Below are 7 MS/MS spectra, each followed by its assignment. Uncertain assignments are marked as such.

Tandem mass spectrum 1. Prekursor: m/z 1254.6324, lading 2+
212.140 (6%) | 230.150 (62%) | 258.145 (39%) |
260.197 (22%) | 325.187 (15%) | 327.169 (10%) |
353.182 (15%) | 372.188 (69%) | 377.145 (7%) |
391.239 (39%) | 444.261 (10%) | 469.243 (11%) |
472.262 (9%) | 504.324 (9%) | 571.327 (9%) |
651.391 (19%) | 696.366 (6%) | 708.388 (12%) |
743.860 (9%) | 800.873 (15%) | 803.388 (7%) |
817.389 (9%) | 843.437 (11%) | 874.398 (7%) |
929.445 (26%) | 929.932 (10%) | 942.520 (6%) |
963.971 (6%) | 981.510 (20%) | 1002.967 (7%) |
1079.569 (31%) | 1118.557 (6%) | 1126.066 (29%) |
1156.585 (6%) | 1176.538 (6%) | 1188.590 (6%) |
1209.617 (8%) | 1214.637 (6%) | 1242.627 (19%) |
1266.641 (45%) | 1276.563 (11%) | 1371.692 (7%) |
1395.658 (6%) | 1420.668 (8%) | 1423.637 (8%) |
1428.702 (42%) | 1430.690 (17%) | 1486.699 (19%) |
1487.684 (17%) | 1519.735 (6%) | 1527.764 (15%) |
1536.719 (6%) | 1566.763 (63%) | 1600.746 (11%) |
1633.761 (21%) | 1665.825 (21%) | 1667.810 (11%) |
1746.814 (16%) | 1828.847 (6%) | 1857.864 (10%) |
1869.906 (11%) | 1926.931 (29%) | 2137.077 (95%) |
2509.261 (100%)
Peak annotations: 260.197 -> y2 | 391.239 -> y3 | 504.324 -> y4 | 651.391 -> y5 | 981.510 -> y8 | 1209.617 -> y10 | 1266.641 -> y11 | 1566.763 -> y13 | 1665.825 -> y14 | 1869.906 -> y16 | 1926.931 -> y17 | 963.971 -> y17++ | 2137.077 -> y19 | 1126.066 -> y20++ | 258.145 -> b2 | 372.188 -> b3 | 469.243 -> b4 | 696.366 -> b7 | 843.437 -> b8 | 942.520 -> b9 | 1079.569 -> b10 | 1242.627 -> b11 | 1428.702 -> b13 | 1527.764 -> b14 | 1857.864 -> b17 | 929.445 -> b17++ | 1002.967 -> b18++ | 230.150 -> a2 | 1214.637 -> a11 | 325.187 -> internal INP | 377.145 -> internal NDF | 571.327 -> internal PLGGFV
Call: [+57.0215]-SINPLGGFVHYGEVTNDFIMLK
Match confidence: 0.65
Close rivals: something unlisted - 0.35

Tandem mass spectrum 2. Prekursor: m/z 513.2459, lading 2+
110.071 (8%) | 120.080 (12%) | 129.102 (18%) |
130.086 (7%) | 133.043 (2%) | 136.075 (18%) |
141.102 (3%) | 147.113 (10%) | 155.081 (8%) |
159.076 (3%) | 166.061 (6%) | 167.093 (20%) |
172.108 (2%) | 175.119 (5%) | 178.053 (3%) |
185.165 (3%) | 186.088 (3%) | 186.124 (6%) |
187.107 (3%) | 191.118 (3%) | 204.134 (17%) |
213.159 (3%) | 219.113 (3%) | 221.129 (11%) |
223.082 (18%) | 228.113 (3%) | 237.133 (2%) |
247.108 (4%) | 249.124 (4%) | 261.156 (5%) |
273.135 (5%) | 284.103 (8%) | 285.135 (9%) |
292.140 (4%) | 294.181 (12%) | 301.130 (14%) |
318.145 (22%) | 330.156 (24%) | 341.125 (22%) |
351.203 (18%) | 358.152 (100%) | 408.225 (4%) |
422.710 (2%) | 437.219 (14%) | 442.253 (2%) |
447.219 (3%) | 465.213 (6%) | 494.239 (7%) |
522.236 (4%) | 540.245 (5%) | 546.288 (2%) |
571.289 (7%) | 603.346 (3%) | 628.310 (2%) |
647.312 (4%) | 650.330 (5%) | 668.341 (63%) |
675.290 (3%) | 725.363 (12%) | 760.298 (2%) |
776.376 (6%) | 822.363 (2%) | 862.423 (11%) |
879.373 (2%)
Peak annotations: 147.113 -> y1 | 204.134 -> y2 | 351.203 -> y3 | 571.289 -> y5 | 668.341 -> y6 | 862.423 -> y7 | 358.152 -> b2 | 675.290 -> b5 | 822.363 -> b6 | 879.373 -> b7 | 129.102 -> y1-H2O | 130.086 -> y1-NH3 | 186.124 -> y2-H2O | 187.107 -> y2-NH3 | 249.124 -> y4-NH3++ | 330.156 -> a2 | 155.081 -> internal PG | 292.140 -> internal H[+57.0215]P | 318.145 -> internal PGY | 465.213 -> internal PGYF | 522.236 -> internal PGYFG | 110.071 -> H immonium | 120.080 -> F immonium | 136.075 -> Y immonium
Call: YH[+57.0215]PGYFGK
Match confidence: 0.70
Close rivals: something unlisted - 0.30

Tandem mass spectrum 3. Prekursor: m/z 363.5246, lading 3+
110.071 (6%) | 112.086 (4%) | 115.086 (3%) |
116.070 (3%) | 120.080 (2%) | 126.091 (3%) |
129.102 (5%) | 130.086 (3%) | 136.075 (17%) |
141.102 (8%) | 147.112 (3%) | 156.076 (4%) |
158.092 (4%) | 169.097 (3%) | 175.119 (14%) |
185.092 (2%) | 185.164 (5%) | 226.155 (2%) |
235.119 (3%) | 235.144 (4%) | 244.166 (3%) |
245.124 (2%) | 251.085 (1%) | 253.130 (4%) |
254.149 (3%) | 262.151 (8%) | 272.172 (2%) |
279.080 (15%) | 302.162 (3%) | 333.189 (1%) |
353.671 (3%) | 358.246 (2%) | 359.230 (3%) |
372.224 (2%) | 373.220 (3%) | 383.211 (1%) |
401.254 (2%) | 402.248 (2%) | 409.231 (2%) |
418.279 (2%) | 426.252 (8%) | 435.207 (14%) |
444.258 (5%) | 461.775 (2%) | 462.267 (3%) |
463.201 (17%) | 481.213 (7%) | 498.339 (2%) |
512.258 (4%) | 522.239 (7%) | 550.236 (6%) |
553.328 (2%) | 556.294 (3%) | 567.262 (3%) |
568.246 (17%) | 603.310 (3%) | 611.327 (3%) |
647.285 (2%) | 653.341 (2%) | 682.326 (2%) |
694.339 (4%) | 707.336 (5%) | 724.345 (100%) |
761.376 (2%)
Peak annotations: 156.076 -> y1 | 253.130 -> y2 | 409.231 -> y3 | 603.310 -> y5 | 302.162 -> y5++ | 761.376 -> y7 | 235.119 -> y2-H2O | 185.164 -> a2 | 110.071 -> H immonium | 112.086 -> R-NH3 immonium
Call: LVDGTGHRPH
Match confidence: 0.65
Close rivals: something unlisted - 0.35

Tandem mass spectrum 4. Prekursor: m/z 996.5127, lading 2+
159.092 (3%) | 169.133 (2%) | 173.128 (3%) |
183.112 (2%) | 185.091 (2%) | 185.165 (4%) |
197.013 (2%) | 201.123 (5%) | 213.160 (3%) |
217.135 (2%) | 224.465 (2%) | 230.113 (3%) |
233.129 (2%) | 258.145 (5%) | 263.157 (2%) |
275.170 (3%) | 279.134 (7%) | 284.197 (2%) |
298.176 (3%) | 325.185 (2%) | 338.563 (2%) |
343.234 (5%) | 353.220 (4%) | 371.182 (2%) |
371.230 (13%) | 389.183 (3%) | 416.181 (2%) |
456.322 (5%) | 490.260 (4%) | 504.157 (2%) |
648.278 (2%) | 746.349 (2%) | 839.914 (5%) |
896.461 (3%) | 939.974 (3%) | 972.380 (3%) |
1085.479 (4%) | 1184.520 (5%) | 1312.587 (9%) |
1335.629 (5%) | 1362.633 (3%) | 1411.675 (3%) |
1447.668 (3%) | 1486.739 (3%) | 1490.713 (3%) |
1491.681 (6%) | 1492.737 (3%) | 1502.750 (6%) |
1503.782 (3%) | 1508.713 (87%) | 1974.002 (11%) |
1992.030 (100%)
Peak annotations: 275.170 -> y3 | 490.260 -> y5 | 972.380 -> y9 | 1085.479 -> y10 | 1184.520 -> y11 | 1312.587 -> y13 | 1411.675 -> y14 | 1508.713 -> y15 | 839.914 -> y17++ | 896.461 -> y18++ | 939.974 -> y19++ | 201.123 -> b2 | 371.230 -> b4 | 1502.750 -> b15 | 258.145 -> y3-NH3 | 648.278 -> y13-NH3++ | 1490.713 -> y15-H2O | 1491.681 -> y15-NH3 | 746.349 -> y15-NH3++ | 183.112 -> b2-H2O | 353.220 -> b4-H2O | 173.128 -> a2 | 343.234 -> a4 | 1992.030 -> parent | 185.165 -> internal VI-CO | 213.160 -> internal VI | 230.113 -> internal TGA | 284.197 -> internal LGL | 325.185 -> internal PVGA
Call: ISLGLPVGAVINC[+57.0215]ADNTGAK and a sodium ion in place of a proton (+21.982 Da), position not fixed by the fragments
Match confidence: 0.90

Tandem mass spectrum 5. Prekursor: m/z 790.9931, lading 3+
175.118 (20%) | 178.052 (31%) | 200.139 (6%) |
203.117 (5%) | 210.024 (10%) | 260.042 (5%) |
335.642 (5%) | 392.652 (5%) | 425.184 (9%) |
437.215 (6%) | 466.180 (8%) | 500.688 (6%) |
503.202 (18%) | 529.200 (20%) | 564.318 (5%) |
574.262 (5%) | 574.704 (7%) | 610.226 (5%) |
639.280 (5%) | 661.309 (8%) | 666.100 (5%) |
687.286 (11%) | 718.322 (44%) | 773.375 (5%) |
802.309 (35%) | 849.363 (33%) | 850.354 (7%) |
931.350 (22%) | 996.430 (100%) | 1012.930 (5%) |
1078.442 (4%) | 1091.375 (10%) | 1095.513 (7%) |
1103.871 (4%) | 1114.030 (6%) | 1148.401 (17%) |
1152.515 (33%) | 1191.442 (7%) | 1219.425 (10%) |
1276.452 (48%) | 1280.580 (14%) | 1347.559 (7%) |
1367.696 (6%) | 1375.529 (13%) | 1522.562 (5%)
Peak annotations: 175.118 -> y1 | 437.215 -> y3 | 574.262 -> y4 | 661.309 -> y5 | 718.322 -> y6 | 849.363 -> y7 | 425.184 -> y7++ | 996.430 -> y8 | 1095.513 -> y9 | 1152.515 -> y10 | 1280.580 -> y12 | 503.202 -> b3 | 687.286 -> b5 | 802.309 -> b6 | 931.350 -> b7 | 466.180 -> b7++ | 1091.375 -> b8 | 1148.401 -> b9 | 574.704 -> b9++ | 1219.425 -> b10 | 610.226 -> b10++ | 1276.452 -> b11 | 1375.529 -> b12 | 392.652 -> b6-H2O++ | 1191.442 -> a10
Call: [+57.0215]-REC[+57.0215]PSDEC[+57.0215]GAGVFMGSHFDR
Match confidence: 0.60
Close rivals: RE[+57.0215]C[+57.0215]PSDEC[+57.0215]GAGVFMGSHFDR - 0.10; something unlisted - 0.30
Positional isomers that this scan does not fully resolve.

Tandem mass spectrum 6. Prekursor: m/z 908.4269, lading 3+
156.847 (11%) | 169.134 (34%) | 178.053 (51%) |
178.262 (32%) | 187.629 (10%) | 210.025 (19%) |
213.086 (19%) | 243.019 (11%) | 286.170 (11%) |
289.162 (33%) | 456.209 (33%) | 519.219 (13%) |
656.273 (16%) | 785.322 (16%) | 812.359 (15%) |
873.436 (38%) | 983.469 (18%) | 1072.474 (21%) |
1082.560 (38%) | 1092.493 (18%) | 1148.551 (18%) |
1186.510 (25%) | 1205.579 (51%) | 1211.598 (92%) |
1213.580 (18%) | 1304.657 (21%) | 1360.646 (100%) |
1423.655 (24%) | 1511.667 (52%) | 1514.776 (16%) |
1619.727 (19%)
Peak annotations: 289.162 -> y2 | 519.219 -> y4 | 656.273 -> y5 | 785.322 -> y6 | 1072.474 -> y9 | 1186.510 -> y10 | 1511.667 -> y13 | 983.469 -> b8 | 1082.560 -> b9 | 1211.598 -> b10 | 1423.655 -> b12 | 812.359 -> y14-NH3++ | 213.086 -> internal PD
Call: IMEC[+57.0215]RPPVVEPDINSTVEHDDNR selected as M+1
Match confidence: 0.90
Modifications: carbamidomethylation on C4
Intensity explained: 43%
Bonds covered: 10 of 22

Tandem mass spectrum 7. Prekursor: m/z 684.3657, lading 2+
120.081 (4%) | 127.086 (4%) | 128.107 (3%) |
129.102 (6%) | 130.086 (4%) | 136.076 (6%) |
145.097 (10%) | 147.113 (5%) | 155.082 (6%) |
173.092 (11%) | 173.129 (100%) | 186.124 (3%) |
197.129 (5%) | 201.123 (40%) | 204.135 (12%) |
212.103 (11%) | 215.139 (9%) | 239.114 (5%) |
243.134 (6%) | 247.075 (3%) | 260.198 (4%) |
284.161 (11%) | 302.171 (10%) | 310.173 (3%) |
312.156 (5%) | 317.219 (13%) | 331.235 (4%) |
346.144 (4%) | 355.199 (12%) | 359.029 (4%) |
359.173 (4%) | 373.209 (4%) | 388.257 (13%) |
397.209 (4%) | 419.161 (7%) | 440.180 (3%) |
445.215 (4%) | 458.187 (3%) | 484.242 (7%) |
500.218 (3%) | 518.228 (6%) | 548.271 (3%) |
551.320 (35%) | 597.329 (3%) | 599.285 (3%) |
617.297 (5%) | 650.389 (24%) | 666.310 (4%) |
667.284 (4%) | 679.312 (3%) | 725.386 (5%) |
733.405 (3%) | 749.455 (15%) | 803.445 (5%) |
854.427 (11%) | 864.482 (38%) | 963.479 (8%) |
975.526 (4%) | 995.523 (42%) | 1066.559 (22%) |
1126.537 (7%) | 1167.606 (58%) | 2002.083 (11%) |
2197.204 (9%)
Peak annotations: no assignments
Call: unassigned

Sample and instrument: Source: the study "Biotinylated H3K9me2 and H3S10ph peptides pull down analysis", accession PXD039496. Organism: Mus musculus. Mouse spermatogonial stem cells were differentiated in vitro for 48 h by co-culture with testicular somatic cells, and lysates were used for pull-down with biotinylated histone H3 peptides. Unmodified H3, H3K9me2 and H3S10ph peptide baits (three replicates each) were compared to identify modification-specific binding proteins. Digestion enzyme: trypsin. Spectrometer: Orbitrap Fusion Lumos. The peak lists were processed by MaxQuant, which moves fragments of known charge to their 1+ m/z.